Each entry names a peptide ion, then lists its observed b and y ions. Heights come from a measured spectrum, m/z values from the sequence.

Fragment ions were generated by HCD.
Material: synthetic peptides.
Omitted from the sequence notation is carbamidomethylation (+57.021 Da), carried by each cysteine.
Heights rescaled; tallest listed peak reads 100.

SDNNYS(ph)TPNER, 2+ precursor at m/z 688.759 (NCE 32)
175.119;20 = y1
203.066;15 = b2
304.162;6 = y2
317.109;7 = b3
418.204;4 = y3
431.152;11 = b4
515.257;100 = y4
594.215;10 = b5
616.305;30 = y5
783.303;24 = y6

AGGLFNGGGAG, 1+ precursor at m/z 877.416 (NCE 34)
129.066;16 = b2
147.076;15 = y2
186.087;79 = b3
204.098;14 = y3
261.119;16 = y4
299.171;100 = b4
318.141;34 = y5
432.184;33 = y6
446.240;29 = b5
560.283;16 = b6
579.252;20 = y7
617.304;15 = b7
674.326;5 = b8
731.347;8 = b9
802.384;4 = b10

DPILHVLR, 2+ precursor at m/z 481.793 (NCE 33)
175.119;20 = y1
213.087;27 = b2
262.669;14 = y4^2+
288.203;11 = y2
319.211;15 = y5^2+
326.171;29 = b3
375.753;7 = y6^2+
387.271;20 = y3
424.279;54 = y7^2+
439.255;6 = b4
524.330;86 = y4
576.314;4 = b5
637.414;100 = y5
675.382;2 = b6
750.498;31 = y6